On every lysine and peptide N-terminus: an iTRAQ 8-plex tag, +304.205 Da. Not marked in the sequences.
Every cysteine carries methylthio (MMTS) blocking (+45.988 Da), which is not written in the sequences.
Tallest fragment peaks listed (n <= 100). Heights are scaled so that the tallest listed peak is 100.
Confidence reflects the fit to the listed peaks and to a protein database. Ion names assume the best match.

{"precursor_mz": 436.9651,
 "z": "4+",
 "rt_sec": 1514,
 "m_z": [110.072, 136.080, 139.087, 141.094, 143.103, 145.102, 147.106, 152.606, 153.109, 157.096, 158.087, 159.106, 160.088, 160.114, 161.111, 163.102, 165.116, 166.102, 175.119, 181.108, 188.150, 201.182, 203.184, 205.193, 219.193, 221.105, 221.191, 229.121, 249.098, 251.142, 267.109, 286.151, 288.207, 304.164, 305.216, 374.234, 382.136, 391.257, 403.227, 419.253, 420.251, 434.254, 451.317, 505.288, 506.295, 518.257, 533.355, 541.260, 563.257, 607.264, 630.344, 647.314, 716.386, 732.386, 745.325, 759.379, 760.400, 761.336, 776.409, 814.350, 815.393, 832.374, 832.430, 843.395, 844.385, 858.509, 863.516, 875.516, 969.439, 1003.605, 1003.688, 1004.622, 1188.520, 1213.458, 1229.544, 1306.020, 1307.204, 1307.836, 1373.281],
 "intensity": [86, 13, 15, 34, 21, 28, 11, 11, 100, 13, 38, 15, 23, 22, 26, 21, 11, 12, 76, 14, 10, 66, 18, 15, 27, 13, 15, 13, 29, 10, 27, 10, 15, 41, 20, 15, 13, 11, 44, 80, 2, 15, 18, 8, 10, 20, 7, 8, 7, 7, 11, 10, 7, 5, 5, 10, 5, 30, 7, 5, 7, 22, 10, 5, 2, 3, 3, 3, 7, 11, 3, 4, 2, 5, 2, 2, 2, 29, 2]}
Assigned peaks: immonium H at 110.072; y1 at 175.119; y2-18 at 286.151; y2 at 304.164; int(DEH) at 382.136; a1 at 391.257; y3 at 403.227; b1 at 419.253; y4 at 518.257; b7-17^2 at 541.260; y10^2 at 607.264; b3-17 at 630.344; b4-17 at 759.379; y6 at 761.336; b4 at 776.409; y7 at 832.374; y8 at 969.439
Potential peptides:
- NIDEHANEDVER (near certain, 99%)
PTMs: only the fixed ones | Chemical formula: C64[13C]7H113N22[15N]O28 | Theoretical neutral mass: 1743.8331 Da | Error: -1.0 ppm | Bonds covered: 9 of 11 | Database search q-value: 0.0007

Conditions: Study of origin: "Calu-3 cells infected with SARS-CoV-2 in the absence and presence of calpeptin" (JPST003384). The analysed material came from Homo sapiens. Sample details: strain: Calu-3; material: cells. Protein cleavage by trypsin. Which instrument? TripleTOF 5600.